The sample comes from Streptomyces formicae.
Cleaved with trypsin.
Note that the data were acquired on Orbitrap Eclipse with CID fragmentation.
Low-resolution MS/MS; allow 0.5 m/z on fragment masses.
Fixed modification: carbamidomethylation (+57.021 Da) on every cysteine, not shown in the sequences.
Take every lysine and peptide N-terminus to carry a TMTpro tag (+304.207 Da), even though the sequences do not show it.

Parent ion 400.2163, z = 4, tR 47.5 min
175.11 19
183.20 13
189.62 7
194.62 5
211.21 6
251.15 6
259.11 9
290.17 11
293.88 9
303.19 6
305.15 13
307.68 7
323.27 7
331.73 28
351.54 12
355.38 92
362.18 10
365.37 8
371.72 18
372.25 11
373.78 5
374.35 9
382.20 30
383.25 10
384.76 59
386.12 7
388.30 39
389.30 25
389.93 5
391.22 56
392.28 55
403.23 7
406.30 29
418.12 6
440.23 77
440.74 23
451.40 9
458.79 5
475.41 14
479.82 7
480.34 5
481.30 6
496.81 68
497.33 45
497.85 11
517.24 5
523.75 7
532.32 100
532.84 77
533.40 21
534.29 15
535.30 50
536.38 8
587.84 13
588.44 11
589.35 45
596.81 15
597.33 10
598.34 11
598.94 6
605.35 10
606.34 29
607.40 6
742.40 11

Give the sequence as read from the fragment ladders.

The precursor at m/z 400.2163 with charge 4+ has a neutral mass of 1596.836 Da.

The y ions, taken from the C-terminus, build up from water plus a proton (19.018):
y1 175.11: +156.09 = R
y2 290.17: +115.06 = D
y3 403.23: +113.06 = L/I
y4 534.29: +131.06 = M
y5 605.35: +71.06 = A
y6 742.40: +137.05 = H
Last y -> MH+ (whole peptide): 855.44 = a stretch of undetermined residues

We read the b series from the N-terminus, starting from a proton (1.007):
b1 406.30: +405.29 = T with the terminal +304.21
b2 535.30: +129.00 = E
b3 606.34: +71.04 = A

Across the two ladders, b 606.34 to the complement of y 742.40: 250.11 = a gap that fits H + L/I, or S + Y (order open)

These singly charged ions give only part of the sequence: TEA[gap 250.11]HAMLDR. Read L as L or I.

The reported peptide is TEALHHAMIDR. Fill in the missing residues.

250.11: LH, 250.143 by calculation
Peptide mass: 1596.837 Da (calculated).

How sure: 99%
Matched peaks: 175.11 = y1, 290.17 = y2, 303.19 = y5^2+, 355.38 = y9^3+, 371.72 = y6^2+, 403.23 = y3, 406.30 = b1, 440.23 = y7^2+, 496.81 = y8^2+, 532.32 = y9^2+, 534.29 = y4, 535.30 = b2, 536.38 = b2 M+1, 596.81 = y10^2+, 598.34 = b8^2+, 605.35 = y5, 606.34 = b3, 607.40 = b3 M+1, 742.40 = y6